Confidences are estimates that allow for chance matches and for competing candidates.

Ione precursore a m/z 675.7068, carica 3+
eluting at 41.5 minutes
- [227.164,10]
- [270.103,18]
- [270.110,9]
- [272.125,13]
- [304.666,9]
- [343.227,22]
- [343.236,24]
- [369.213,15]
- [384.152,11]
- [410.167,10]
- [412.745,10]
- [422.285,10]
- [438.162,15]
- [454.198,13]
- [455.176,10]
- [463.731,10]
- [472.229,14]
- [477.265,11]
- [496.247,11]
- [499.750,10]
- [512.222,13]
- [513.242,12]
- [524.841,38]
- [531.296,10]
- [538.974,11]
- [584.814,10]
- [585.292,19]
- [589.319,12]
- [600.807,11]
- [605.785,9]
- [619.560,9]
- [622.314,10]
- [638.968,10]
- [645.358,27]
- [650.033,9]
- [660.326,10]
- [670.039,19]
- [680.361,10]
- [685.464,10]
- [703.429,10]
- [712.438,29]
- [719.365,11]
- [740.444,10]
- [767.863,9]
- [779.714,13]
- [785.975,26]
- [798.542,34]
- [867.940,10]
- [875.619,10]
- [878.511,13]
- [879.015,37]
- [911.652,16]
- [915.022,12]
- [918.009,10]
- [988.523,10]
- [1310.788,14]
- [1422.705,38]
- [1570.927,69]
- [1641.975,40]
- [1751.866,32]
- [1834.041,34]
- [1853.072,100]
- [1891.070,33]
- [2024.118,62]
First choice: D(cam)PNAFLFDHLLTLKPVK [55%]; or (cam)-DPNAFLFDHLLTLKPVK [20%]
The fragments leave the site open.
Observed mass: 2024.099 Da
Fragment annotation for the first candidate:
270.110 → b2
343.236 → y3
384.152 → b3
438.162 → b4-NH3
524.841 → y9(2+)
605.785 → b10-NH3(2+)
670.039 → p-NH3(3+)
685.464 → y6
703.429 → y12-H2O(2+)
712.438 → y12(2+)
785.975 → y13(2+)
798.542 → y7
878.511 → y15(2+)
1310.788 → y11
1570.927 → y13
1641.975 → y14
1853.072 → y16

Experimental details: The sample comes from Mus musculus. Cell lysis, YBX1 immunoprecipitation, SDS-PAGE, in-gel reduction (DTT), alkylation (iodoacetamide) and trypsin digestion, peptide extraction with acetonitrile/formic acid; LC-MS/MS on Q Exactive HF. The sample: material: bone marrow myeloma cells; treatment: immunoprecipitation with anti-YBX1 antibody; extract: YBX1 immunoprecipitate, in-gel trypsin digest. The proteins underwent trypsin digestion. The mass spectrometer used was Q Exactive HF, with CID as the fragmentation method.